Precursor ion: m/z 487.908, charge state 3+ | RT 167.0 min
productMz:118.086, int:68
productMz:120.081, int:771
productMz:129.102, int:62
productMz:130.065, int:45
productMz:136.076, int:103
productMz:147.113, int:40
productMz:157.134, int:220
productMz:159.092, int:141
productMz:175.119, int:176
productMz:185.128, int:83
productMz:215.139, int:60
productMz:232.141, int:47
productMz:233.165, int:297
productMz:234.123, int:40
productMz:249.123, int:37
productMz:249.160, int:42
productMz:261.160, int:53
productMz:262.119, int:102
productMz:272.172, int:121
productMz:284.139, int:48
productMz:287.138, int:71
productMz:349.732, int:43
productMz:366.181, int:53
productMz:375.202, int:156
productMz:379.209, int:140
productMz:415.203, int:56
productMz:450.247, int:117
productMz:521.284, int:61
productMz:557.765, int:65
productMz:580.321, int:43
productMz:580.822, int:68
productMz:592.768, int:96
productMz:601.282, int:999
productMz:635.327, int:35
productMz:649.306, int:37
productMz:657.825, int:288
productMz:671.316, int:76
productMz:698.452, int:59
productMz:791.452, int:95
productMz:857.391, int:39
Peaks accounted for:
- y1, 175.119
- y2, 232.141
- y3, 379.209
- y4, 450.247
- y5, 521.284
- y6, 635.327
- y10++, 557.765
- y11++, 601.282
- y12++, 657.825
- b2, 261.160
- y11-NH3++, 592.768
- y12-NH3++, 649.306
- a2, 233.165
- immonium F, 120.081
Peptide: FLSNTELNAAFGR, carrying a sodium ion in place of a proton (+21.982 Da) at an undetermined site (probable, 90%)

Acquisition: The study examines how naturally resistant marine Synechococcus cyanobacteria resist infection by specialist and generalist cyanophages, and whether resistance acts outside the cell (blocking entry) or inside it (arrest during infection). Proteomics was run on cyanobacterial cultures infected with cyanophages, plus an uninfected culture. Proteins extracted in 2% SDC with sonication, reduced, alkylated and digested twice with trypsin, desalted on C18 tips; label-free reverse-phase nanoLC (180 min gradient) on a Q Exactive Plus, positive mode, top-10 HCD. Recorded for this sample: organism: Synechococcus; treatment: cyanophage infection. Proteolysis: trypsin. Fragmentation mode: HCD.